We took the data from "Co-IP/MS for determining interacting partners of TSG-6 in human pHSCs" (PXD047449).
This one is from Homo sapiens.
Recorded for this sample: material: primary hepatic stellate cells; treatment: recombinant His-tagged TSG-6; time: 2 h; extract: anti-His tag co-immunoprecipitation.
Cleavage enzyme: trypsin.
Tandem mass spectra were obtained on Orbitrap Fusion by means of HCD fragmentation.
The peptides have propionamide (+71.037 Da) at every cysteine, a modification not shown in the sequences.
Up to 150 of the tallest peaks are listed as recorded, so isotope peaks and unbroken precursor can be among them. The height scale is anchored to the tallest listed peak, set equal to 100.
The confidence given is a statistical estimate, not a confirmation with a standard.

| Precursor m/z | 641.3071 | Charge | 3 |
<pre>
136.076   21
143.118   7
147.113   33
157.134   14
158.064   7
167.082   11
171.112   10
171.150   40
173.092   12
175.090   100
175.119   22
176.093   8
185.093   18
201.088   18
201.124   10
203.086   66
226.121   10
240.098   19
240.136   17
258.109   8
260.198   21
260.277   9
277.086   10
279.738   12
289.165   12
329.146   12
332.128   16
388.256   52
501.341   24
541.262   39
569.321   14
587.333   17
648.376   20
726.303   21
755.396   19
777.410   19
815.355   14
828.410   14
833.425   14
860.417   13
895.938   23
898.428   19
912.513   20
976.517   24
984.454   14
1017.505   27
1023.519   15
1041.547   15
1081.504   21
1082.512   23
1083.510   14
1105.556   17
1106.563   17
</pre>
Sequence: MAEQDNKEAQEM(+15.99)IGALK - very strong, 99%
Molecular formula: C78H132N22O30S2 | Monoisotopic mass: 1920.8921 Da | Precursor mass error: +3.8 ppm | Intensity explained: 51% | Bonds covered: 10 of 16 | Protein: Cytospin-A (SPECC1L, Q69YQ0) | Location: 522-538 | Taxon: Homo sapiens
Labelled peaks: 143.118: internal IG-CO | 147.113: y1 | 171.112: internal IG | 173.092: internal AE-CO | 175.090: a2 | 176.093: a2 M+1 | 201.088: internal AE | 203.086: b2 | 240.098: internal EQ-H2O | 258.109: internal EQ | 260.198: y2 | 277.086: internal EM(+15.99) | 329.146: internal AEQ | 332.128: b3 | 388.256: y4 | 501.341: y5 | 648.376: y6 | 860.417: y15 2+ | 895.938: y16 2+ | 912.513: y9-CH4SO | 976.517: y9 | 1105.556: y10 | 1106.563: y10 M+1